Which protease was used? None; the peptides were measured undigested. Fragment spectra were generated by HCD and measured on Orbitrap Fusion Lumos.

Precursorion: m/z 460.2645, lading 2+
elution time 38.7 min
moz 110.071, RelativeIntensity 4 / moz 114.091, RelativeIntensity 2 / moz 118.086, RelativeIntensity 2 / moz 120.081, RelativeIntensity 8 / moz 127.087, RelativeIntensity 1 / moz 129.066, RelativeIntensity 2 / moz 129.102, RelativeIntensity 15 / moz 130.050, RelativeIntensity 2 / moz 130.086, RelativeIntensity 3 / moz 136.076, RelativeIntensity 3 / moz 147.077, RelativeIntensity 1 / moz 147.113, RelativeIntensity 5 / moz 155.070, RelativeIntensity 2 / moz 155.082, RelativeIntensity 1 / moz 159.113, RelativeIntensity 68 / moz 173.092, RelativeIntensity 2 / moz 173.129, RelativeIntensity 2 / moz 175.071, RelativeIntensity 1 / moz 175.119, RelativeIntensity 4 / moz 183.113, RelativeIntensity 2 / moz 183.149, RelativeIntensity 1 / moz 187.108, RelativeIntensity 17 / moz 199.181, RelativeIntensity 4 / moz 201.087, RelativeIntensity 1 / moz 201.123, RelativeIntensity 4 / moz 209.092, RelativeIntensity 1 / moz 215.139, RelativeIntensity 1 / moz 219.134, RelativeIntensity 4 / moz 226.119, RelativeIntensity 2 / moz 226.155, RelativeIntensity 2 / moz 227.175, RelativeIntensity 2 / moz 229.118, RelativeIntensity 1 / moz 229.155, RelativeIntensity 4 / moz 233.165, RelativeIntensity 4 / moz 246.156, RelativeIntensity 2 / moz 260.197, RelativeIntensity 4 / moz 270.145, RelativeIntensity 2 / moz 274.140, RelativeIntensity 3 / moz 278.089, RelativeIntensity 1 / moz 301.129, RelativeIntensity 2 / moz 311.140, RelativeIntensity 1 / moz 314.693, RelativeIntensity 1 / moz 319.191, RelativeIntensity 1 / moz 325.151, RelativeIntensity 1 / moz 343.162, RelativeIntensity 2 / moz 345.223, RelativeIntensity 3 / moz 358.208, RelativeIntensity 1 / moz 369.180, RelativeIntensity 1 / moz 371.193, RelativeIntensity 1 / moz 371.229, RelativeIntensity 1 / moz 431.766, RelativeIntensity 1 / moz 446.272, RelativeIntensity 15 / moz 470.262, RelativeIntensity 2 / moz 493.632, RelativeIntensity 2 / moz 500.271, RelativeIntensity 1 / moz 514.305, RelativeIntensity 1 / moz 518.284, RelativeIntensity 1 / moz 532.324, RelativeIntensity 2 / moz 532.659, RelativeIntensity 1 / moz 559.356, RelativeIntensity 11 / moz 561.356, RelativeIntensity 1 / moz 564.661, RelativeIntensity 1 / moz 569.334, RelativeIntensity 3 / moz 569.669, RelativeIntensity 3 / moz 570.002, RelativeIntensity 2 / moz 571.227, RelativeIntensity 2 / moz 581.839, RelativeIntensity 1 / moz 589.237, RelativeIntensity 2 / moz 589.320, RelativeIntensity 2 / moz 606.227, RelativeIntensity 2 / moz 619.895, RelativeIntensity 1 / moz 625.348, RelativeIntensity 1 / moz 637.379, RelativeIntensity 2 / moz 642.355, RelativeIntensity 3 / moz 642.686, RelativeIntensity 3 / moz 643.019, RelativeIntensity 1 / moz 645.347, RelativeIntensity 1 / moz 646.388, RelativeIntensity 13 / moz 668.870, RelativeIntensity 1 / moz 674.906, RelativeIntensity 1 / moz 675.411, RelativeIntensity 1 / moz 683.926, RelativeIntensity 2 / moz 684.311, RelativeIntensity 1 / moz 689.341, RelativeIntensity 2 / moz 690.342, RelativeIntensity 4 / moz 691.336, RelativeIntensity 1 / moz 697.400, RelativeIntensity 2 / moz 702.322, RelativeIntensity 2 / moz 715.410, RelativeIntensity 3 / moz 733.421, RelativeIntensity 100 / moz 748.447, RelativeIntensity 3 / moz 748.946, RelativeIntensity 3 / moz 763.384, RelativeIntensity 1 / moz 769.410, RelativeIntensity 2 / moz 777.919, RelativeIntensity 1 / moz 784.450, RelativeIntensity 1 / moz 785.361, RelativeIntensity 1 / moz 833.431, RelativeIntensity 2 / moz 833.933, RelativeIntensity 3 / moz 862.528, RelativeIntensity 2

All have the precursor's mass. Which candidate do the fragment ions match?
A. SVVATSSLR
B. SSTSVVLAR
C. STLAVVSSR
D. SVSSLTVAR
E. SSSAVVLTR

Answer: D

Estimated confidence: 99%
Labelled peaks: {"y7": 733.421, "a2": 159.113, "b2": 187.108, "y4": 446.272, "y6": 646.388, "y5": 559.356, "y1": 175.119, "SL internal": 201.123, "y7-H2O": 715.410, "y3": 345.223, "b3": 274.140, "b4-H2O": 343.162, "y2": 246.156, "SL-CO internal": 173.129, "SL-H2O internal": 183.113, "SS internal": 175.071, "LT internal": 215.139, "y6-H2O²⁺": 314.693, "y7-H2O²⁺": 358.208, "SS-CO internal": 147.077}